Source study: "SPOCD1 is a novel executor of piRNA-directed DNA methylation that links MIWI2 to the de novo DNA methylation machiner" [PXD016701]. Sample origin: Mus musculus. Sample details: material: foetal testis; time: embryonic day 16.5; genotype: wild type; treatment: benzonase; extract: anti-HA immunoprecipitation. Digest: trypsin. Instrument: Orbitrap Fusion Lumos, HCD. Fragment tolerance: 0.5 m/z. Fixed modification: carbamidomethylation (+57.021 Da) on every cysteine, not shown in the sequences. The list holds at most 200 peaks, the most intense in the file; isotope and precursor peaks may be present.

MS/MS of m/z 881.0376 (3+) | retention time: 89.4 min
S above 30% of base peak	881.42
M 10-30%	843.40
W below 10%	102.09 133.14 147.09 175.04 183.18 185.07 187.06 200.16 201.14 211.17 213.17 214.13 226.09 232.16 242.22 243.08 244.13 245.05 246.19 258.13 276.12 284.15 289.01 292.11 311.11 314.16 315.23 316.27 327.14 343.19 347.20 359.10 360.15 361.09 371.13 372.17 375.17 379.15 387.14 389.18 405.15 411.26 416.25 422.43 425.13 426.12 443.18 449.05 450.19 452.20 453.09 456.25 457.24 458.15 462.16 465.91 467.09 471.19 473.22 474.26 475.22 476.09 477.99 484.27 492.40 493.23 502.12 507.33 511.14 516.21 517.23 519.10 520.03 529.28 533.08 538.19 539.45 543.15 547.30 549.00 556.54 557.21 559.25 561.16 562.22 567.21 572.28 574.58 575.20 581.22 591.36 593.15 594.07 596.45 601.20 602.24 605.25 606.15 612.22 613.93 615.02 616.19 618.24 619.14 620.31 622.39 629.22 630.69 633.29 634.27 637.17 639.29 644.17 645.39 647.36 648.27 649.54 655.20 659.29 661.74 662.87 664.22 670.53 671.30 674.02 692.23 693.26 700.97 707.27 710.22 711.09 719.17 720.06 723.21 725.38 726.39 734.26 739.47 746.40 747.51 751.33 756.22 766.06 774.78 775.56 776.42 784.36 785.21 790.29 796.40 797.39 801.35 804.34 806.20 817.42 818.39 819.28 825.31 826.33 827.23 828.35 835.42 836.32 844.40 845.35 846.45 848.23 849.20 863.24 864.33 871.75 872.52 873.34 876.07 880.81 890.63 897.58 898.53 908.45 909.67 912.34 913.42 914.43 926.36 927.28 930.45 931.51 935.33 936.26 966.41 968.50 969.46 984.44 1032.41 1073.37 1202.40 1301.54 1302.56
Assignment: MSCVDVNECDEAEATSPLCINAR
Confidence: 99%
Modifications: only the fixed ones
Monoisotopic mass: 2640.0924 Da
Precursor mass error: -0.5 ppm
Matched intensity: 18%
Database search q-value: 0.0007
From protein: Latent-transforming growth factor beta-binding protein 4 (Ltbp4, B2RU79)
Position in protein: 1612-1634
Measured neutral mass: 2640.091 Da
Order not shown by the fragments: M1-C3, V4-D5, N7-E8, C9-E11, A12-T15, N21-A22
Interpreted peaks: 175.04: y1; 360.15: y3; 361.09: b3-H2O; 379.15: b3; 422.43: y7²⁺; 456.25: y4-NH3; 465.91: y8²⁺; 473.22: y4; 593.15: b5; 594.07: b5 13C; 633.29: y5; 634.27: y5 13C; 670.53: b11²⁺; 692.23: b6; 746.40: y6; 843.40: y7; 844.40: y7 13C; 913.42: y8-NH3; 914.43: y8-NH3 13C; 930.45: y8; 931.51: y8 13C; 935.33: b8; 1302.56: y12